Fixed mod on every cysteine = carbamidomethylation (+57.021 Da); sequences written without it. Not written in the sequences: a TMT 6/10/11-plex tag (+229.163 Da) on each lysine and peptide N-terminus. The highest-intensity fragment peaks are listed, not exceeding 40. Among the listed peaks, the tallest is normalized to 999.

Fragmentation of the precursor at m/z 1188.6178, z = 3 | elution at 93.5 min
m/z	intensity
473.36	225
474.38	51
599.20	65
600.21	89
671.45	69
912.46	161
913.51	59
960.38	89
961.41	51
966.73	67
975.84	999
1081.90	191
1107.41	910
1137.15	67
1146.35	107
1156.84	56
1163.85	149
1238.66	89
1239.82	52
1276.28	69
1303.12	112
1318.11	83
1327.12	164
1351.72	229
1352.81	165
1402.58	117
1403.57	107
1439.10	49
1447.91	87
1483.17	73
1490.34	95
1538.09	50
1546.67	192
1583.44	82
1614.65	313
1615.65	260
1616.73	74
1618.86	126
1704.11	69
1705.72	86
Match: VASLACEGEQQPDTRPEDLPGATPQTLPK, highly likely, 90%
PTMs: only the fixed ones | Precursor error: -0.8 ppm | Intensity explained: 85% | Bonds covered: 12 of 28 | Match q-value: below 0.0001 | Organism: Mus musculus | Measured neutral mass: 3562.832 Da | Order taken from the database: V1-L4, C6-E7, G8-E9, P12-D13, T14-D18, P20-A22, P24-Q25, T26-L27, P28-K29
Fragment assignments: y_2 at 473.36, y_6 at 912.46, y_10 at 1238.66, y_11 at 1351.72, y_18^2+ at 1081.90, y_22^2+ at 1303.12, y_25^2+ at 1483.17, b_4 at 600.21, b_5 at 671.45, b_7 at 960.38, b_9 at 1146.35, b_11 at 1402.58, b_13 at 1614.65, b_18^2+ at 1107.41, b_19^2+ at 1163.85, b_22^2+ at 1276.28, b_23^2+ at 1327.12, b_25^2+ at 1439.10, b_27^2+ at 1546.67, y_16^2+ or b_16-18^2+ at 975.84, b_23-17^2+ or b_23-18^2+ at 1318.11, y_2 isotope at 474.38, y_6 isotope at 913.51, b_7 isotope at 961.41, y_10 isotope at 1239.82, y_11 isotope at 1352.81, b_11 isotope at 1403.57, b_13 isotope at 1615.65

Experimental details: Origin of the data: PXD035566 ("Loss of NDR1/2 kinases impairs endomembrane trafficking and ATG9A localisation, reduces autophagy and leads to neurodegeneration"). Sample source (organism): Mus musculus. The sample: strain: C57BL/6J background; material: hippocampus; time: postnatal day 20; extract: total proteome (phospho-enrichment flow-through), high-pH reversed-phase fraction; tmt mix: 5 control and 5 Ndr1/2 double knockout hippocampi; fraction: high-pH fraction 4. Proteins were digested with trypsin. Note that the data were acquired on Orbitrap Eclipse with CID fragmentation. Low-resolution MS/MS; allow 0.5 m/z on fragment masses.